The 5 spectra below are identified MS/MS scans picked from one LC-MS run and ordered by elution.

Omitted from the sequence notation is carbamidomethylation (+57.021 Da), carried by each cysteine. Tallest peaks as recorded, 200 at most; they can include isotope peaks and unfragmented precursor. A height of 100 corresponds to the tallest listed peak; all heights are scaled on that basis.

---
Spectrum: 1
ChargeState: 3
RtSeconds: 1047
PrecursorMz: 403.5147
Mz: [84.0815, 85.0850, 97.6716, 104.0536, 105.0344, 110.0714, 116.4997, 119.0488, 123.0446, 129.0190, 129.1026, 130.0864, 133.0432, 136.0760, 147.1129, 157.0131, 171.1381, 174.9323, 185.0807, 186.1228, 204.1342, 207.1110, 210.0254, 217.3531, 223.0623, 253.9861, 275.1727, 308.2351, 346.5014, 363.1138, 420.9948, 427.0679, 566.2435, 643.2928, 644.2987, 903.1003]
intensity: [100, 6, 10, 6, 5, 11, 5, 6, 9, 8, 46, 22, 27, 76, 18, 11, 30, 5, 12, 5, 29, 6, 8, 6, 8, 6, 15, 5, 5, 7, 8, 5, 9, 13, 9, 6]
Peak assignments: 84.08 = K-17 immonium; 85.09 = K-17 immonium isotope; 104.05 = M immonium; 110.07 = H immonium; 129.10 = y1-18; 130.09 = y1-17; 133.04 = C(cam) immonium; 136.08 = Y immonium; 147.11 = y1; 186.12 = y2-18; 204.13 = y2; 207.11 = a2; 275.17 = y3; 363.11 = internal-CMA; 566.24 = y5; 643.29 = b5; 644.30 = b5 isotope
Ranked matches:
1. YARDHCMAGK: 0.90

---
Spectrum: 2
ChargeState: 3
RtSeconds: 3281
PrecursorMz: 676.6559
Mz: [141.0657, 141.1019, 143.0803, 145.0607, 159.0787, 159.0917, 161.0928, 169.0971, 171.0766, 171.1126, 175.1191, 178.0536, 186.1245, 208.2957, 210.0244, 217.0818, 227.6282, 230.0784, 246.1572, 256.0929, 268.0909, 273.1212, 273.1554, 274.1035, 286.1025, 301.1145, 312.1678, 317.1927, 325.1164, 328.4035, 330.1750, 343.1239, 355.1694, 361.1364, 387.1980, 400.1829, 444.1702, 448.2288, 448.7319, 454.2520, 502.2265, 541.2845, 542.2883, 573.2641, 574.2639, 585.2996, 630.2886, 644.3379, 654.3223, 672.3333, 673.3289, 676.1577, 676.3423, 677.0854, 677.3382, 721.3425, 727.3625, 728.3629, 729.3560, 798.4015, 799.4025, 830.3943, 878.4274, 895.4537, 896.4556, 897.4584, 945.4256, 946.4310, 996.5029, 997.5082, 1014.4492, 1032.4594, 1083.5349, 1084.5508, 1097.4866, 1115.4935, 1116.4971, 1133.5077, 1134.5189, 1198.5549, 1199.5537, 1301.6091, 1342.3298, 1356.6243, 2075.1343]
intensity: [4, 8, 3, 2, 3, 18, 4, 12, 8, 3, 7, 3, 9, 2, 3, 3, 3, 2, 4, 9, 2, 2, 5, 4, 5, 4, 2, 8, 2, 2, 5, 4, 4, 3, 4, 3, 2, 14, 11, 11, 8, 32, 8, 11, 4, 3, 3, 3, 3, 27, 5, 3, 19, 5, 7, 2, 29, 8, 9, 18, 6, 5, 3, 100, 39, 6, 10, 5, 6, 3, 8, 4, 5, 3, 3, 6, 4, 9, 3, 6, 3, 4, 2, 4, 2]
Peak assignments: 141.10 = internal-PA-28; 143.08 = internal-AA; 145.06 = b2; 159.09 = W immonium; 169.10 = internal-PA; 171.11 = internal-AV; 175.12 = y1; 186.12 = internal-GK; 217.08 = internal-TD; 227.63 = y4^2+; 230.08 = internal-GGD; 246.16 = y2; 256.09 = internal-GTD-18; 273.16 = b3; 274.10 = internal-GTD; 301.11 = internal-GGDA; 312.17 = b4-18; 317.19 = y3; 330.18 = b4; 361.14 = internal-GTDS; 387.20 = b5; 448.23 = y8^2+; 448.73 = y8^2+ isotope; 454.25 = y4; 502.23 = b6; 541.28 = y5; 542.29 = y5 isotope; 573.26 = b7; 574.26 = b7 isotope; 644.34 = a8; 654.32 = b8-18; 672.33 = b8; 727.36 = y6; 728.36 = y6 isotope; 729.36 = b9; 798.40 = y7; 799.40 = y7 isotope; 830.39 = b10; 878.43 = y8-17; 895.45 = y8; 896.46 = y8 isotope; 897.46 = y8 2nd isotope; 945.43 = b11; 946.43 = b11 isotope; 996.50 = y9; 997.51 = y9 isotope; 1014.45 = b12-18; 1032.46 = b12; 1083.53 = y10; 1115.49 = b13-18; 1116.50 = b13-18 isotope; 1133.51 = b13; 1134.52 = b13 isotope; 1198.55 = y11; 1199.55 = y11 isotope; 1301.61 = b15; 1356.62 = y13
Ranked matches:
1. SGKGGDAVGTDSTPAWSHAAR: 0.99

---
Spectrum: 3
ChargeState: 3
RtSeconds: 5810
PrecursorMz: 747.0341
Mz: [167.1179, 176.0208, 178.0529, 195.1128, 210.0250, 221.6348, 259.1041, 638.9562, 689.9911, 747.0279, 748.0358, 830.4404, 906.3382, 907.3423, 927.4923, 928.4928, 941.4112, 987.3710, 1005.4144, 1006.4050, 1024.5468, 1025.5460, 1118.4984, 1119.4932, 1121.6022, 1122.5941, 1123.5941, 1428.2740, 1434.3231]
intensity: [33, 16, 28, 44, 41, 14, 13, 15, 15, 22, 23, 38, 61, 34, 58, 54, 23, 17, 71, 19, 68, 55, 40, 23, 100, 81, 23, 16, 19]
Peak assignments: 167.12 = internal-PP-28; 195.11 = internal-PP; 259.10 = b3; 830.44 = y8; 906.34 = b8; 907.34 = b8 isotope; 927.49 = y9; 928.49 = y9 isotope; 941.41 = b9-64; 1005.41 = b9; 1024.55 = y10; 1025.55 = y10 isotope; 1118.50 = b10; 1119.49 = b10 isotope; 1121.60 = y11
Ranked matches:
1. GSNHM(ox)EYAVLPPPPGLEATSR: 0.90

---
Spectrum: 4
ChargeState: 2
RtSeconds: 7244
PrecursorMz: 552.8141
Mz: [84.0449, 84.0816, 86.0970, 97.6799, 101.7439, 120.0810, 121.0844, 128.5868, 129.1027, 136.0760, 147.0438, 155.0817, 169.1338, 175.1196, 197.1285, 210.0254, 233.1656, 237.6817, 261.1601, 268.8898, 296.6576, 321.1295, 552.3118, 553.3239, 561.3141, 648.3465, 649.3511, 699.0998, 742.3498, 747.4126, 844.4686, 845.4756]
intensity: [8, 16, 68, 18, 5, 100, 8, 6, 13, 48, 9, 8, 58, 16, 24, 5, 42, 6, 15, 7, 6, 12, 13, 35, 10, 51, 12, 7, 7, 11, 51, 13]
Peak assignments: 86.10 = L/I immonium; 120.08 = F immonium; 121.08 = F immonium isotope; 169.13 = internal-PV-28; 175.12 = y1; 197.13 = internal-PV; 233.17 = a2; 261.16 = b2; 561.31 = y4; 648.35 = y5; 649.35 = y5 isotope; 747.41 = y6; 844.47 = y7; 845.48 = y7 isotope
Ranked matches:
1. FLPVSWVTR: 0.99

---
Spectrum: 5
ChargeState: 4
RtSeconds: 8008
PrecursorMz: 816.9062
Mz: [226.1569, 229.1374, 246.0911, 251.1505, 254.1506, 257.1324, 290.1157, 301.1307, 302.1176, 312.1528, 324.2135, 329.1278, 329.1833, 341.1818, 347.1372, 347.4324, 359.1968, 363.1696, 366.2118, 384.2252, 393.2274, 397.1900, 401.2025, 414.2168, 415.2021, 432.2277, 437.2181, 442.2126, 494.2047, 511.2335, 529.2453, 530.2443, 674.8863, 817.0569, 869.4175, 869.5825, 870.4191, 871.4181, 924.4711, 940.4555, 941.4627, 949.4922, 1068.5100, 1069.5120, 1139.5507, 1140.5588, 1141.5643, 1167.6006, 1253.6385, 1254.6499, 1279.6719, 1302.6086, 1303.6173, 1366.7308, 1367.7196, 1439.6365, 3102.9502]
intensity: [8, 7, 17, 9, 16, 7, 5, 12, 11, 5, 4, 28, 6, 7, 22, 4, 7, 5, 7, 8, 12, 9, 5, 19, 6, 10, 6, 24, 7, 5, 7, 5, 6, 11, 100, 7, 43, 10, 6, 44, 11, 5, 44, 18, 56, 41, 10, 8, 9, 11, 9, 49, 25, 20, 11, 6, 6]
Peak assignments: 246.09 = b3; 251.15 = internal-LH; 290.12 = internal-MGT; 301.13 = internal-HY; 329.13 = b4-18; 347.14 = b4; 363.17 = internal-YAQ; 393.23 = y3; 401.20 = internal-SIEA; 414.22 = internal-LHY; 442.21 = b5-18; 529.25 = b6-18; 869.42 = y7; 870.42 = y7 isotope; 871.42 = y7 2nd isotope; 940.46 = y8; 941.46 = y8 isotope; 1068.51 = y9; 1069.51 = y9 isotope; 1139.55 = y10; 1140.56 = y10 isotope; 1141.56 = y10 2nd isotope; 1302.61 = y11; 1303.62 = y11 isotope
Ranked matches:
1. GMGTLSIEAPLERDLELHYAQAPSYEAFR: 0.90

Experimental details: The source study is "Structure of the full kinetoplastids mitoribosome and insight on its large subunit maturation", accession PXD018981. Species listed for the study: Leishmania tarentolae and Trypanosoma cruzi cruzi. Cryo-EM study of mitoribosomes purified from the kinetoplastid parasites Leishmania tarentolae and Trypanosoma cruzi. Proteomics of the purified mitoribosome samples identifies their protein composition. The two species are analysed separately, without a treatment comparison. Proteins were digested with trypsin. MS used: Q Exactive.